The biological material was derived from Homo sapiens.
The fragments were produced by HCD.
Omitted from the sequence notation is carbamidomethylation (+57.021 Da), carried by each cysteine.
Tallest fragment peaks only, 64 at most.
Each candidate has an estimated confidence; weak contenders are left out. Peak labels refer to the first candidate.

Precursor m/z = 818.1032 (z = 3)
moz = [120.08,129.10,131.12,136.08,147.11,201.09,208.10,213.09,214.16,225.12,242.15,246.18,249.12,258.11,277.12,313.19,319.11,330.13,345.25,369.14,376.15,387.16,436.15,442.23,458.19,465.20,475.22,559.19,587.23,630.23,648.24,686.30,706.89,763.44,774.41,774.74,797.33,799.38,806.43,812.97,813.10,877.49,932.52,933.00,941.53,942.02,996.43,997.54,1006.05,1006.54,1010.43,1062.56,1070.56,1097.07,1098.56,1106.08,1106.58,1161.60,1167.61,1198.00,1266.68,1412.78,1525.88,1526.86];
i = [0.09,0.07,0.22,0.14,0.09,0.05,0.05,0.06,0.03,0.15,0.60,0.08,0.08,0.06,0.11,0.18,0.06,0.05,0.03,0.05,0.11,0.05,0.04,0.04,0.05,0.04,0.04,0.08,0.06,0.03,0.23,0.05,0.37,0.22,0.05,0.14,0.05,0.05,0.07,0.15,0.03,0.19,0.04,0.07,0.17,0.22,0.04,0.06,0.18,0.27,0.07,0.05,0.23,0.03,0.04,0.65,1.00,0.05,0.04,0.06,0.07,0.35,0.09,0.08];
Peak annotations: 147.11 -> y1 +K, 246.18 -> y2 +V, 345.25 -> y3 +V, 1412.78 -> y12, 706.89 -> y12^2+, 763.44 -> y13^2+ +L, 812.97 -> y14^2+ +V, 877.49 -> y15^2+ +E, 941.53 -> y16^2+ +Q, 1006.05 -> y17^2+ +E, 1070.56 -> y18^2+ +E, 1106.08 -> y19^2+ +A, 242.15 -> b2 +LQ, 313.19 -> b3 +A, 442.23 -> b4 +E, 129.10 -> y1-18, 932.52 -> y16-18^2+, 933.00 -> y16-17^2+, 997.54 -> y17-17^2+, 1097.07 -> y19-18^2+, 1161.60 -> y20-17^2+, 225.12 -> b2-17, 214.16 -> a2, 201.09 -> int. AE, 258.11 -> int. EQ, 330.13 -> int. AEE, 458.19 -> int. QAEE, 1106.58 -> y19^2+ isotope
Suggested sequence: LQAEEQEVLPEELSNRLEVVK
How sure: almost certain, 99%
Mods: none
Chemical formula: C106H178N28O38
Calculated mass: 2451.2857 Da
Share of listed intensity explained: 63%
Bond coverage: 11 of 20
Source protein: Uncharacterized protein CXorf38 (CXorf38, Q8TB03)
Residues: 256-276
Species: Homo sapiens
Observed mass: 2451.288 Da
Residues the ladder does not order: L1-Q2, P10-E18